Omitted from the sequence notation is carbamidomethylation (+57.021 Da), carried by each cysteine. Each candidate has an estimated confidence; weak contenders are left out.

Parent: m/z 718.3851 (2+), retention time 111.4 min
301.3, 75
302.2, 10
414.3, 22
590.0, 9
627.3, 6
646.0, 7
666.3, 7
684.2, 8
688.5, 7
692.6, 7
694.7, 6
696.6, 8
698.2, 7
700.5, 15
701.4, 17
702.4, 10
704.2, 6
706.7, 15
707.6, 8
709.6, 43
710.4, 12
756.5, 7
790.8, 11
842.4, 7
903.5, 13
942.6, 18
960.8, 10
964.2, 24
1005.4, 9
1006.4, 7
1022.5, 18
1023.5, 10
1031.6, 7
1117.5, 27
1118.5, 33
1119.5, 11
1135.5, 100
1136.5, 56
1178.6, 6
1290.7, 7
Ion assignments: y3 +PGK at 301.3; y4 +L at 414.3; y6 +NV at 627.3; y7 +E at 756.5; y8 +F at 903.5; y9 +Q at 1031.6; y10 +F at 1178.6; y10²⁺ at 590.0; b9 at 1022.5; b10 +L at 1135.5; b10-H2O at 1117.5; b10-NH3 at 1118.5; precursor-H2O²⁺ at 709.6; b9 iso1 at 1023.5; b10-NH3 iso1 at 1119.5; b10 iso1 at 1136.5
Sequences that fit:
1. GTVFQFENVLPGK: 99%
Mods: none
Chemical formula: C67H102N16O19
Matched intensity: 65%
Precursor neutral mass: 1434.756 Da
Order not shown by the fragments: G1-V3, N8-V9, P11-K13

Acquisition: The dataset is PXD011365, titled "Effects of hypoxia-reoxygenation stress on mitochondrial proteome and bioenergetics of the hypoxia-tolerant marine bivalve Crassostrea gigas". This sample is of Magallana gigas origin. The sample: material: gill mitochondria; extract: phosphoprotein-enriched mitochondrial proteins. Protease for the digest: trypsin. Fragment ions were generated by CID. Fragment tolerance: 0.5 m/z.